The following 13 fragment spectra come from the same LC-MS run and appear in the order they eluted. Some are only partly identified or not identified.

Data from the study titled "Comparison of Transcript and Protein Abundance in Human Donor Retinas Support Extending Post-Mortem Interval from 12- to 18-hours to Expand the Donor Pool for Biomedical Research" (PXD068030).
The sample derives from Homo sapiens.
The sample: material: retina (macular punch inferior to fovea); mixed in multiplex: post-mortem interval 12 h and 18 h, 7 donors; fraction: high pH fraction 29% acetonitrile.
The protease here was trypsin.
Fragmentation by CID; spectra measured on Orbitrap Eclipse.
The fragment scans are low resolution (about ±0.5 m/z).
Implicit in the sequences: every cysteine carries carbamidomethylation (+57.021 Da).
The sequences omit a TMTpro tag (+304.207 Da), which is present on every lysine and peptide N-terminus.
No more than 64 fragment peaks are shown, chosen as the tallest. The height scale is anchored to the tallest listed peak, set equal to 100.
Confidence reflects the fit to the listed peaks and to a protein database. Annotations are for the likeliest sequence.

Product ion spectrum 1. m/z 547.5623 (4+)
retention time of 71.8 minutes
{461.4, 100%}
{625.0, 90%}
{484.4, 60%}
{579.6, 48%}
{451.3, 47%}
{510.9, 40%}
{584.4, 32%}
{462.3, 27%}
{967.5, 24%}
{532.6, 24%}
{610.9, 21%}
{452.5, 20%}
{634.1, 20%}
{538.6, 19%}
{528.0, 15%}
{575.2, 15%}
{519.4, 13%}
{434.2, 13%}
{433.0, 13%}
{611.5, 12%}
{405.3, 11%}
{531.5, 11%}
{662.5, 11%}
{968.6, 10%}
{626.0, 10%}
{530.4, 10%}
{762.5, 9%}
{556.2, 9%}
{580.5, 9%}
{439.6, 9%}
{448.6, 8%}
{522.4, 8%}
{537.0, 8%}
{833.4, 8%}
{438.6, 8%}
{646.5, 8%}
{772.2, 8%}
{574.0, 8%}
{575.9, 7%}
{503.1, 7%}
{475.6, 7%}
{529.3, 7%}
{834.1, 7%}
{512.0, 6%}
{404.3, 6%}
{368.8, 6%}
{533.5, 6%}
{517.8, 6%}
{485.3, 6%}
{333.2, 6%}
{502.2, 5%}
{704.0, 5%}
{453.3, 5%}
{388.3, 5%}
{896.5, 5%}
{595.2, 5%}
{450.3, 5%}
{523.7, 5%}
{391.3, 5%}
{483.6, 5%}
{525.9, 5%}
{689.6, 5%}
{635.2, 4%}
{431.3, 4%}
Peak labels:
  433.0 y5++
  451.3 y1
  461.4 y6++
  484.4 b6++
  510.9 y7++
  519.4 b2
  522.4 y2
  584.4 b8++
  610.9 y9++
  625.0 b9-H2O++
  634.1 b9++
  646.5 y10++
  662.5 b10++
  704.0 y11++
  833.4 b13++
  896.5 b5
  967.5 b6
  968.6 b6 M+1
Rank 1: TLDFDALSVGQ[+0.9840]RGAK
ID confidence: moderate, 70%
Other contenders: TLDFDALSVGQR[+0.9840]GAK - very low, 10%
Too few site-determining ions to place the modification firmly.

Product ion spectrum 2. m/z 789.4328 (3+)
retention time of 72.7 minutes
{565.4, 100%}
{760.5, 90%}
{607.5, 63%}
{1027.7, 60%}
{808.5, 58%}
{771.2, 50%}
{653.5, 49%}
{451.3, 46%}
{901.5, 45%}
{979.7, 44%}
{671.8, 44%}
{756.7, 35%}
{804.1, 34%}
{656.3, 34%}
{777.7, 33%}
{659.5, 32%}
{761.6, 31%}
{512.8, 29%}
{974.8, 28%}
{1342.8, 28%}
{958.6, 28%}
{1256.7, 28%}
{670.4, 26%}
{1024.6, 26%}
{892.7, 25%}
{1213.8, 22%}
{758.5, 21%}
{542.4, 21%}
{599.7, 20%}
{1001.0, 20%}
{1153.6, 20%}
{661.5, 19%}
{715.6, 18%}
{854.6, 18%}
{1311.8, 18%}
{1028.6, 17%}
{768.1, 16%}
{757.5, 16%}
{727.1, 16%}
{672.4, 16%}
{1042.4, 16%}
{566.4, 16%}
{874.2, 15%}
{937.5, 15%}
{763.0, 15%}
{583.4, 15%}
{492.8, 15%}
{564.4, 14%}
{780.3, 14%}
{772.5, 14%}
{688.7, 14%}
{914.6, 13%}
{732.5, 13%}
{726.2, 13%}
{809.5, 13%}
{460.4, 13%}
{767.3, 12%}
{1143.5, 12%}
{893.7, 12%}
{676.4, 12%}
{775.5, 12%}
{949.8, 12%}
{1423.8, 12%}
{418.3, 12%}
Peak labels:
  418.3 b1
  451.3 y1
  512.8 y6++
  565.4 y2
  566.4 y2 M+1
  607.5 b8++
  659.5 b3
  661.5 y8-H2O++
  670.4 y8++
  671.8 b9++
  676.4 y3-NH3
  715.6 b10++
  727.1 y9++
  732.5 a4
  760.5 b4
  761.6 b4 M+1
  771.2 b11-H2O++
  804.1 y11++
  808.5 y4
  809.5 y4 M+1
  854.6 y12++
  892.7 b13-H2O++
  901.5 b13++
  914.6 b6
  937.5 y5
  958.6 b14++
  1024.6 y6
  1027.7 b7
  1028.6 b7 M+1
  1153.6 y7
  1213.8 b8
  1342.8 b9
Rank 1: IIQTPGLWESEN[+0.9840]QNK
ID confidence: moderate, 70%
Other contenders: IIQTPGLWESENQ[+0.9840]NK - very low, 25%; IIQTPGLWESENQN[+0.9840]K - very low, 5%
Too few site-determining ions to place the modification firmly.

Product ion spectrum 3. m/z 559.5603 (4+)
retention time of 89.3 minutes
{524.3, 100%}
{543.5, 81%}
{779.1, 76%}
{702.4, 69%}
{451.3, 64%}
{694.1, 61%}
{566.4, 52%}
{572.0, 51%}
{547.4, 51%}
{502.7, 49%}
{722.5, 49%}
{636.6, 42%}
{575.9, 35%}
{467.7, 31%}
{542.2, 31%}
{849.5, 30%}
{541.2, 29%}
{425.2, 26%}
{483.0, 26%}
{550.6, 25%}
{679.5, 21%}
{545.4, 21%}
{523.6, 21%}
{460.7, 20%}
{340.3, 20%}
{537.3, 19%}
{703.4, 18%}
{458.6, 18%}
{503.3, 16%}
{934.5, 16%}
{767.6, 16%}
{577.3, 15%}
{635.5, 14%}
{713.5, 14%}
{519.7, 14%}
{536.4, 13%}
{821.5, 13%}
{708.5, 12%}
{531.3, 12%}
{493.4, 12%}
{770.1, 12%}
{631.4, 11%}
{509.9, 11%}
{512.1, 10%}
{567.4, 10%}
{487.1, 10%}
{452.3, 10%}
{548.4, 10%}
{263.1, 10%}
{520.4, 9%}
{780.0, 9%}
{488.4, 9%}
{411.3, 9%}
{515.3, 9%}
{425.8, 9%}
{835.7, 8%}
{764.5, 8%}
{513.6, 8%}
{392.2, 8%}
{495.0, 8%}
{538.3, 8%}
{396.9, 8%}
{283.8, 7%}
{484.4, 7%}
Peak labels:
  283.8 y2++
  340.3 y3++
  396.9 y4++
  451.3 y1
  452.3 y1 M+1
  495.0 y6++
  543.5 y7++
  566.4 y2
  567.4 y2 M+1
  572.0 y8++
  575.9 b7++
  636.6 y9++
  679.5 y3
  694.1 y10++
  702.4 b3
  703.4 b3 M+1
  722.5 b10++
  767.6 y11++
  770.1 b11-H2O++
  779.1 b11++
  821.5 a4
  835.7 b12++
  849.5 b4
Rank 1: SYFFDEGPPVLLDK
ID confidence: very high, 99%
PTMs: only the fixed ones

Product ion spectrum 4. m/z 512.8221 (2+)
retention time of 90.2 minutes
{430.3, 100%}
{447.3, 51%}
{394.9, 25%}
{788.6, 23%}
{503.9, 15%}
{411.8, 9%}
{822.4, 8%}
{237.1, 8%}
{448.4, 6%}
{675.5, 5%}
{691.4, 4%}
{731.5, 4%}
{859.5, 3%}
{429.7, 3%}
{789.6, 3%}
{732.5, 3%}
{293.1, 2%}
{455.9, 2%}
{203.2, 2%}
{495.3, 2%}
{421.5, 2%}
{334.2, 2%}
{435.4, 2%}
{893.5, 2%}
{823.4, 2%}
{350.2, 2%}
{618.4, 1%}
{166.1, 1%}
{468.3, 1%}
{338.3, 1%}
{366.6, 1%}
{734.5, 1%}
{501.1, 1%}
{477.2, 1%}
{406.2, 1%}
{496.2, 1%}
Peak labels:
  166.1 y1
  237.1 y2
  350.2 y3
  503.9 p-H2O++
  675.5 b4
  788.6 b5
  789.6 b5 M+1
  859.5 b6
Rank 1: LSVAIAF
ID confidence: moderate, 75%

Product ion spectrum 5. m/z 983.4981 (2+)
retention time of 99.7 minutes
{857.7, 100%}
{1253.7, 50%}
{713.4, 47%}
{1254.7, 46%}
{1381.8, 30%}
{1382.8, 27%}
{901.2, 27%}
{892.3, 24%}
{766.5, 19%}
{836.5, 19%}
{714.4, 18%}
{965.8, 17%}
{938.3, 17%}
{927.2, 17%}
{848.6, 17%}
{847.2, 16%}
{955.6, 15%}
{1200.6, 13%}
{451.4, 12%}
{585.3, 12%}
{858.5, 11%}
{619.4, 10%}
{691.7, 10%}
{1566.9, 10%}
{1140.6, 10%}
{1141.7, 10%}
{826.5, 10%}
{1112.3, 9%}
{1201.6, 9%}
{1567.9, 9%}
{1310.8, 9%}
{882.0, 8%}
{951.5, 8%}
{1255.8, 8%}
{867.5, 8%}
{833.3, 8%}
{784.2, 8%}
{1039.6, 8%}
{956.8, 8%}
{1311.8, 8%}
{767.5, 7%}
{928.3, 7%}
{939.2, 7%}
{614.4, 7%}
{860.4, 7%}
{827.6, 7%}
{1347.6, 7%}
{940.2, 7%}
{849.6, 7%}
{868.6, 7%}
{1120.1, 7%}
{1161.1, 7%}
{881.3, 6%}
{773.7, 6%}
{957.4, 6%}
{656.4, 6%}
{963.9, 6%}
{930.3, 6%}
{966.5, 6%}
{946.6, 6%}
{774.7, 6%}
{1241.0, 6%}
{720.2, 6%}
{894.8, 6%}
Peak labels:
  585.3 y5
  619.4 b3
  656.4 y6
  713.4 y7
  714.4 y7 M+1
  766.5 b4
  767.5 b4 M+1
  826.5 y8
  867.5 b5
  1039.6 b7
  1140.6 b8
  1200.6 y12
  1201.6 y12 M+1
  1253.7 b9
  1254.7 b9 M+1
  1310.8 b10
  1311.8 b10 M+1
  1347.6 y13
  1381.8 b11
  1382.8 b11 M+1
  1566.9 b13
  1567.9 b13 M+1
Rank 1: NSLFTGDTLGAGQFSF
ID confidence: very high, 99%
PTMs: only the fixed ones

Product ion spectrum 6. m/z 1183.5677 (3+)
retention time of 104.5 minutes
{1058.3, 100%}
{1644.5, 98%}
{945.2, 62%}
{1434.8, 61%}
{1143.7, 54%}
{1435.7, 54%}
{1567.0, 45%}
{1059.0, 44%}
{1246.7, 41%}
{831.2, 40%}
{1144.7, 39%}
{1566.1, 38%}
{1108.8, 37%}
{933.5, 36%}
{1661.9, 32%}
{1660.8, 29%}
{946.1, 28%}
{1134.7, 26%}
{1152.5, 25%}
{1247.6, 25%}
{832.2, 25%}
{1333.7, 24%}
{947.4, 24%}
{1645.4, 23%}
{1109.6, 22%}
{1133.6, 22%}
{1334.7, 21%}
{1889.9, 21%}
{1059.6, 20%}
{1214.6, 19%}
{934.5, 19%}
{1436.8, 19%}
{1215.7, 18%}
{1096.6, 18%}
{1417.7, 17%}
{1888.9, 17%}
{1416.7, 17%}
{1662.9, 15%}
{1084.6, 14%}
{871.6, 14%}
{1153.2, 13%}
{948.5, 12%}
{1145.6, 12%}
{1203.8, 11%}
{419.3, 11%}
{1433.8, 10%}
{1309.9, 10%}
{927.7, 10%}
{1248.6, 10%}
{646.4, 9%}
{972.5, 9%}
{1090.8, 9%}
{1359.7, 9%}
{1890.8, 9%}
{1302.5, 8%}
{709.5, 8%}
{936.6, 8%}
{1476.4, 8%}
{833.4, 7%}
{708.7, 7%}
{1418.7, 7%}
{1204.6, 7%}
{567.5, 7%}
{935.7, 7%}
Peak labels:
  419.3 y3 or b1
  567.5 b6++
  646.4 y5
  831.2 y15++
  933.5 y8
  934.5 y8 M+1
  945.2 y17++
  947.4 b5
  948.5 b5 M+1
  1058.3 y19++
  1059.0 b15++
  1108.8 y20++
  1133.6 b6
  1143.7 y10
  1144.7 y10 M+1
  1152.5 y21++
  1203.8 b18++
  1214.6 y11
  1215.7 y11 M+1
  1246.7 b7
  1247.6 b7 M+1
  1333.7 b8
  1334.7 b8 M+1
  1416.7 b9-H2O
  1417.7 b9-NH3 or y25-H2O++
  1434.8 b9
  1435.7 b9 M+1
  1566.1 y27++ or b25++
  1660.8 b11 or y15
  1888.9 b13 or y17
Rank 1: NDYSYWLSTPEPMPMSMAPITGENIRPF
ID confidence: high, 90%
PTMs: only the fixed ones

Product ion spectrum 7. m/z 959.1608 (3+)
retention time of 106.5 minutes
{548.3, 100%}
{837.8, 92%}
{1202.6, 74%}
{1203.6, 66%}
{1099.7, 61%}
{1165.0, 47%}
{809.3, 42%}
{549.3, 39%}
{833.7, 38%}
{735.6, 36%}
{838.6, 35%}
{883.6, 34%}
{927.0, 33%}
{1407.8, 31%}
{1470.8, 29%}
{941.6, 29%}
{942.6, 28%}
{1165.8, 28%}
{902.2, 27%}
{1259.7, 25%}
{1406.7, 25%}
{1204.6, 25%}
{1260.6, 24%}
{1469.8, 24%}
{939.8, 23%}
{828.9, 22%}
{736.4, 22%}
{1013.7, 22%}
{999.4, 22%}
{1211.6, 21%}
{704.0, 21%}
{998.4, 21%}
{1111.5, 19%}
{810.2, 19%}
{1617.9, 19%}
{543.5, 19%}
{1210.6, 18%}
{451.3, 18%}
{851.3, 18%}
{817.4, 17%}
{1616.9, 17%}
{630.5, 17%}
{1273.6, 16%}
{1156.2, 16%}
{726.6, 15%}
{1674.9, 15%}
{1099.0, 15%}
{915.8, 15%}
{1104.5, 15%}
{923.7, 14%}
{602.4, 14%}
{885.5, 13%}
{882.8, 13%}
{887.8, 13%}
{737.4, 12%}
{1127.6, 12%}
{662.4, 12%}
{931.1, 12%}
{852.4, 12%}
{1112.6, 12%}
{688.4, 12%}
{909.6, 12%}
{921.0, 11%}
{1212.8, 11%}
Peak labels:
  451.3 y3
  548.3 y4
  549.3 y4 M+1
  630.5 b9++
  688.4 b3
  704.0 y12++
  726.6 b11-H2O++
  735.6 b11++
  809.3 y14++
  817.4 b4
  833.7 b13++
  837.8 y15++
  851.3 y7
  852.4 y7 M+1
  915.8 y17++
  939.8 b15++
  998.4 y8
  1111.5 y9
  1112.6 y9 M+1
  1165.0 b19++
  1202.6 b8
  1203.6 b8 M+1
  1210.6 y10
  1259.7 b9
  1260.6 b9 M+1
  1406.7 y12
  1469.8 b11
  1616.9 y14
  1617.9 y14 M+1
Rank 1: GYYEQTGVGPLPVVLFN[+0.9840]GMPFER
ID confidence: high, 95%
PTMs: deamidation on N17

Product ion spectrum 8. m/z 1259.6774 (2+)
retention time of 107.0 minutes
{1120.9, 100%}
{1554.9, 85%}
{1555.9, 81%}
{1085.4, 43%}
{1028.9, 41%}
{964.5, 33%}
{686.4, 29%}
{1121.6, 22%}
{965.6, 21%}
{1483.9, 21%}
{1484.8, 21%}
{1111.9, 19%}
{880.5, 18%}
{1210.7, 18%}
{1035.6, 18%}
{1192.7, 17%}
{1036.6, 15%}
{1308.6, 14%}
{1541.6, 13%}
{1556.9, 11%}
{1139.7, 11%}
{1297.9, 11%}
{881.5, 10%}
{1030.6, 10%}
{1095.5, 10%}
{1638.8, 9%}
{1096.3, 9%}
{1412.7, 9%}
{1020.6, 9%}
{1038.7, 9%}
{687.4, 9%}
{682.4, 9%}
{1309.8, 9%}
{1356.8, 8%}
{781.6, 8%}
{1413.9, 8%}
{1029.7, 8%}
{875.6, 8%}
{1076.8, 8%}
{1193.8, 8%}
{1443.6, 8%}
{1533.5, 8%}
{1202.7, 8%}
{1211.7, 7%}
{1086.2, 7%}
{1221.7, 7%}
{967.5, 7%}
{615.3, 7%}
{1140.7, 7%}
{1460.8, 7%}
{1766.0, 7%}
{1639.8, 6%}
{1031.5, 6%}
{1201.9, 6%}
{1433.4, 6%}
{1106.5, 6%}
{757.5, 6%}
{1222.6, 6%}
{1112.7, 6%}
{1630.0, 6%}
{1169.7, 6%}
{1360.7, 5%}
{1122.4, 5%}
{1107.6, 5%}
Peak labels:
  682.4 b3
  781.6 b4
  880.5 b5
  881.5 b5 M+1
  964.5 y8
  965.6 y8 M+1
  967.5 b6
  1020.6 b7-H2O
  1035.6 y9
  1036.6 y9 M+1
  1038.7 b7
  1106.5 y10
  1121.6 b8-H2O
  1122.4 b8-H2O M+1
  1139.7 b8
  1140.7 b8 M+1
  1192.7 b9-H2O
  1193.8 b9-H2O M+1
  1210.7 b9
  1211.7 b9 M+1
  1221.7 y11
  1222.6 y11 M+1
  1297.9 b10
  1308.6 y12
  1309.8 y12 M+1
  1412.7 b11
  1413.9 b11 M+1
  1483.9 b12
  1484.8 b12 M+1
  1554.9 b13
  1555.9 b13 M+1
  1638.8 y16
  1639.8 y16 M+1
Rank 1: YTIVVSATASDAAPLQYLAPY
ID confidence: very high, 99%
PTMs: only the fixed ones

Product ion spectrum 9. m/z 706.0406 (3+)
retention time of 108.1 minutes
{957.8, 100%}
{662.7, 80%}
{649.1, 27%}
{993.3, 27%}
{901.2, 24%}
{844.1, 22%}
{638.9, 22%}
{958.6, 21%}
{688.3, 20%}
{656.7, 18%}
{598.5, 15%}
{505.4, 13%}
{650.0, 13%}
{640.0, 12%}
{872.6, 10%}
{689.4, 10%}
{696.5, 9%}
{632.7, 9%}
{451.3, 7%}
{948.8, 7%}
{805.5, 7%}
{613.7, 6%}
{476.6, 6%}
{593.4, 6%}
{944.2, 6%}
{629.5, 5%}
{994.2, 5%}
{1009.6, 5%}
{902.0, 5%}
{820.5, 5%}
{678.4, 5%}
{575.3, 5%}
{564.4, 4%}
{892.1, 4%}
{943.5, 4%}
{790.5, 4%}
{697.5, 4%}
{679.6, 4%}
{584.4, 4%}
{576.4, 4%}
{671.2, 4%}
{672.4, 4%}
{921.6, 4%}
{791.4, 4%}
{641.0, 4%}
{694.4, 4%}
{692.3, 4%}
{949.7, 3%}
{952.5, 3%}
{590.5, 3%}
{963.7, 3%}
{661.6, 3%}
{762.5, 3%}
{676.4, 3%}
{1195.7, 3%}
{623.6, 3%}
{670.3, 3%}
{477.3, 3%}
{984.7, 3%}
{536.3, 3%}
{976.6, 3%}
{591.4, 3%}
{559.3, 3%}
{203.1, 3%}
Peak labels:
  203.1 y2
  505.4 b7++
  593.4 y6
  598.5 b8++
  649.1 b9++
  676.4 b4
  696.5 b10-H2O++
  805.5 b5
  820.5 y8
  844.1 b12++
  872.6 b13++
  901.2 b14++
  921.6 y9
  952.5 b6
  957.8 b15++
  993.3 b16++
  1009.6 b7
  1195.7 b8
Rank 1: QAATEFGWTLNYGGIAL
ID confidence: high, 90%
PTMs: only the fixed ones

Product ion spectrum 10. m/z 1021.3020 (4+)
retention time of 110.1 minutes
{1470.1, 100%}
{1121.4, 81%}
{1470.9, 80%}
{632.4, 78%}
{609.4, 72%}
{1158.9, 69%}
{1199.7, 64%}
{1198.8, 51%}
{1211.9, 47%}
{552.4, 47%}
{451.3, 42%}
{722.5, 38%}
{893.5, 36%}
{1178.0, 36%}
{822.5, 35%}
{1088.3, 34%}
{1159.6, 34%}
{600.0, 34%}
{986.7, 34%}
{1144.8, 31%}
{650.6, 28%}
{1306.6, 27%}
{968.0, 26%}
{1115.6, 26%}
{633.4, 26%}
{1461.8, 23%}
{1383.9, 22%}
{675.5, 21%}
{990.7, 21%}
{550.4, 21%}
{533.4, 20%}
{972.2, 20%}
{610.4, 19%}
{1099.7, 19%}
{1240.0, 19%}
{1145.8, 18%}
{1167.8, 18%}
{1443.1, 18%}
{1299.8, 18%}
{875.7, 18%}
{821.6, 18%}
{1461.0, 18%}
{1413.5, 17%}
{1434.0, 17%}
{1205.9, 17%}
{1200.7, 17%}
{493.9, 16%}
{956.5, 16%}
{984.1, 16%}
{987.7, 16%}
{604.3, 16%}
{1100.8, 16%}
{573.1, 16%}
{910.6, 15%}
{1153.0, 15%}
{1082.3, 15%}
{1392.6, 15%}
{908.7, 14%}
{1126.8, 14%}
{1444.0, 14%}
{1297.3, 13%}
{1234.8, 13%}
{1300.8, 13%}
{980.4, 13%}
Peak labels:
  451.3 y1
  533.4 b2
  552.4 y2
  573.1 y8++
  604.3 a3
  609.4 y3
  610.4 y3 M+1
  632.4 b3
  633.4 b3 M+1
  722.5 y4
  821.6 y5
  875.7 b14++
  986.7 b7
  987.7 b7 M+1
  1099.7 b8
  1100.8 b8 M+1
  1126.8 y8-H2O
  1144.8 y8
  1145.8 y8 M+1
  1198.8 b9
  1234.8 b20++
  1297.3 y20-H2O++
  1299.8 b10
  1300.8 b10 M+1
  1306.6 y20++
  1392.6 y22++
  1413.5 b23++
  1443.1 y23++
  1470.1 b24++
Rank 1: DLVPTGVLVTN[+0.9840]GDYDQEQFADNQIPLLVIGTK
ID confidence: low, 60%
Other contenders: DLVPTGVLVTNGDYDQEQFADN[+0.9840]QIPLLVIGTK - very low, 5%
Too few site-determining ions to place the modification firmly.

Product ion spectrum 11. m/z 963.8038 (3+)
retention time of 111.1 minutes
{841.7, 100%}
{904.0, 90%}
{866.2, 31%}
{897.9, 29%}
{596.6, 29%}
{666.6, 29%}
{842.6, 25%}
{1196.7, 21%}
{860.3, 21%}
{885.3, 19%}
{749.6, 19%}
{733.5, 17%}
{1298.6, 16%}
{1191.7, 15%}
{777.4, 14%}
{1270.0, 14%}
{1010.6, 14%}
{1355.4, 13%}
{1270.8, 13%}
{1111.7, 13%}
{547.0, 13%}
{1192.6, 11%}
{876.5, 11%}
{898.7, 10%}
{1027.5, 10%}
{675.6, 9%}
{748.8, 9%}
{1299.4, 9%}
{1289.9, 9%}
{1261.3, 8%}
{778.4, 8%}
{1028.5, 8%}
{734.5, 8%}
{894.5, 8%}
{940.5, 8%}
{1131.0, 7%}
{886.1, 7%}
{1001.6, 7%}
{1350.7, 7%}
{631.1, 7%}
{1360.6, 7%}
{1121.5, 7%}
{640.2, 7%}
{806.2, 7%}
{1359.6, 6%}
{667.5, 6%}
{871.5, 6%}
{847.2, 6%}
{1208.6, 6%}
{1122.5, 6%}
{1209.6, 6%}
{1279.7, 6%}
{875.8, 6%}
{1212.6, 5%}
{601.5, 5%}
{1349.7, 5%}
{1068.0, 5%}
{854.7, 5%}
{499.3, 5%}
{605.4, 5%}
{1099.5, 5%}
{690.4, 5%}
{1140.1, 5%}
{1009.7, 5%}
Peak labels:
  499.3 y4
  547.0 b7++
  596.6 b8++
  605.4 b3
  675.6 b10++
  733.5 b4
  734.5 b4 M+1
  806.2 b12++
  841.7 b13++
  871.5 y8
  885.3 b14++
  940.5 y9-H2O
  1121.5 y10
  1122.5 y10 M+1
  1191.7 b8
  1192.6 b8 M+1
  1208.6 y11
  1209.6 y11 M+1
  1270.0 b21++
  1279.7 y12
  1298.6 b22++
  1349.7 b10
Rank 1: ATQQPFDVSAFNASYSDSGLFGIY
ID confidence: high, 90%
PTMs: only the fixed ones

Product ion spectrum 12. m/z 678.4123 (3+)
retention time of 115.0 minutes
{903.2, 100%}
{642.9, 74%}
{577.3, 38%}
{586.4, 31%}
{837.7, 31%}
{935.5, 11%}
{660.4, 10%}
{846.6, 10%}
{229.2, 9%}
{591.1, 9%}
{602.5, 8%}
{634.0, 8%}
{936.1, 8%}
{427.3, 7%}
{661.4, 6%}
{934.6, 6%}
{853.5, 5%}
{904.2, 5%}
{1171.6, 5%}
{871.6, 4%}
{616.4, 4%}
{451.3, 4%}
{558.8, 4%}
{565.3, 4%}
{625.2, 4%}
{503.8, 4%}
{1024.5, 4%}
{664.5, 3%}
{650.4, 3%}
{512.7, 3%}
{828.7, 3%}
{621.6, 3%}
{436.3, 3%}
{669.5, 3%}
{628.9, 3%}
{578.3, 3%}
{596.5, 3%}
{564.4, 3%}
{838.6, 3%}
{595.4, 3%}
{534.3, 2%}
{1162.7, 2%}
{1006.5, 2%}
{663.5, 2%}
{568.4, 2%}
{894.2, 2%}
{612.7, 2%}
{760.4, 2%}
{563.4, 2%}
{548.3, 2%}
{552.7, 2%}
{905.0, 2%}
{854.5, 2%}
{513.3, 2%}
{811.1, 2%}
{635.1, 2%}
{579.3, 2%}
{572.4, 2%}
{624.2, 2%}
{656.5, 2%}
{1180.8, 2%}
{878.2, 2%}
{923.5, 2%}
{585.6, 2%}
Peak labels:
  229.2 y2
  534.3 b8++
  591.1 b9++
  616.4 b3
  837.7 b14-H2O++
  846.6 b14++
  871.6 b6
  903.2 b15++
  1162.7 y11
  1180.8 b9
Rank 1: TPLPSAPVLPELTAIPL
ID confidence: high, 90%
PTMs: only the fixed ones

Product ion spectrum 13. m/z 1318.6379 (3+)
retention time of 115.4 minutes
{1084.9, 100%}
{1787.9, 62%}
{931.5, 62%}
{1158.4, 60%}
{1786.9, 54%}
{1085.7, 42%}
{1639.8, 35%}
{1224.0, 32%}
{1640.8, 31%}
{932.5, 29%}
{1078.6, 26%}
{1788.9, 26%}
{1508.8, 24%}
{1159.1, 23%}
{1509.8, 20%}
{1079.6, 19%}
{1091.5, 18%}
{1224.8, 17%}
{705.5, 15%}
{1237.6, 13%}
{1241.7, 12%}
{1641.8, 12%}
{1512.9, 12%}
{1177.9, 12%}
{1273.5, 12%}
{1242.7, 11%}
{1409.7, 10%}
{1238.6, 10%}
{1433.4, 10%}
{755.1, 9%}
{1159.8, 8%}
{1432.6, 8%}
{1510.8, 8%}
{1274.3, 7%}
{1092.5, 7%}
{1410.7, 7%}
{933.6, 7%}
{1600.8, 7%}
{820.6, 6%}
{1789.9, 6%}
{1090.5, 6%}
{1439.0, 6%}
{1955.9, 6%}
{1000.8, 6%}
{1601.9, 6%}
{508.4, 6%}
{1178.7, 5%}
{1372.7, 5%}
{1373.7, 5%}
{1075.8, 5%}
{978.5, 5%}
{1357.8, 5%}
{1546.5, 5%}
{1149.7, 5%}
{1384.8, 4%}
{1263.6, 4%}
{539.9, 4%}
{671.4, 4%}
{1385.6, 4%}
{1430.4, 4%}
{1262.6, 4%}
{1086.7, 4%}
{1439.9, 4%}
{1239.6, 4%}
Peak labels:
  508.4 y2
  539.9 y6++
  671.4 y3
  705.5 b10++
  755.1 b11++
  931.5 y5
  932.5 y5 M+1
  978.5 b6
  1000.8 y14++
  1078.6 y6
  1079.6 y6 M+1
  1084.9 y16++
  1091.5 b7
  1092.5 b7 M+1
  1158.4 y17++
  1177.9 b19++
  1224.0 y18++
  1241.7 y7
  1242.7 y7 M+1
  1262.6 b9
  1273.5 y19++
  1372.7 y8
  1373.7 y8 M+1
  1409.7 b10
  1410.7 b10 M+1
  1508.8 b11
  1509.8 b11 M+1
  1600.8 y10
  1601.9 y10 M+1
  1639.8 b12
  1640.8 b12 M+1
  1786.9 b13
  1787.9 b13 M+1
Rank 1: DEDAENLGNFVMFPAN[+0.9840]GNIDLMYFPYYGK
ID confidence: moderate, 75%
Other contenders: DEDAENLGNFVMFPANGN[+0.9840]IDLMYFPYYGK - very low, 15%
Too few site-determining ions to place the modification firmly.